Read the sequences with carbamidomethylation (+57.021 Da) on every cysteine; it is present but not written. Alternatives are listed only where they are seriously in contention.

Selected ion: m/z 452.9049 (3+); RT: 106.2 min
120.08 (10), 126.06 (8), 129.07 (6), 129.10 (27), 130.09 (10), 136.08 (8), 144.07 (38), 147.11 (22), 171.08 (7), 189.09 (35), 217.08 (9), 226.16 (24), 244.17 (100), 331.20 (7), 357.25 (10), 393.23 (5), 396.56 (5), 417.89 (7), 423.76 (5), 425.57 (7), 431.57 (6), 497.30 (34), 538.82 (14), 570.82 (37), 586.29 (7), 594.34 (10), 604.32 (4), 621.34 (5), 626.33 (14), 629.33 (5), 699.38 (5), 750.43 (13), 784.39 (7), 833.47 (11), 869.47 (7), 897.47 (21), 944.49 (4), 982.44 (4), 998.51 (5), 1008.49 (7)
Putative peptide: DTM(+15.99)FRGYLLPK
Probability correct: 0.99
Modified residues: oxidation on M3 | Precursor mass error: +1.6 ppm | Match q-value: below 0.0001 | Precursor neutral mass: 1355.693 Da
Fragment assignments: 120.08 imm F; 129.10 y1-H2O; 130.09 y1-NH3; 136.08 imm Y; 147.11 y1; 189.09 a2; 217.08 b2; 226.16 y2-H2O; 244.17 y2; 357.25 y3; 423.76 y7++; 497.30 y8++; 538.82 y9-CH4SO++; 570.82 y9++; 621.34 y10++; 982.44 b8-H2O

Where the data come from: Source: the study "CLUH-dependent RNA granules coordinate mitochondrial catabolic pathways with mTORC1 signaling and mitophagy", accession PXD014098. The specimen is from Mus musculus. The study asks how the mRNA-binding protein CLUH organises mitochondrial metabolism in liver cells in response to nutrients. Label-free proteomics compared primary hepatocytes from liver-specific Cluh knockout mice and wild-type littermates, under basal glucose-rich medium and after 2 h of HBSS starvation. The sample: material: primary hepatocytes; genotype: liver-specific Cluh knockout. Enzymatic digestion was performed using trypsin. Setup: Q Exactive, HCD.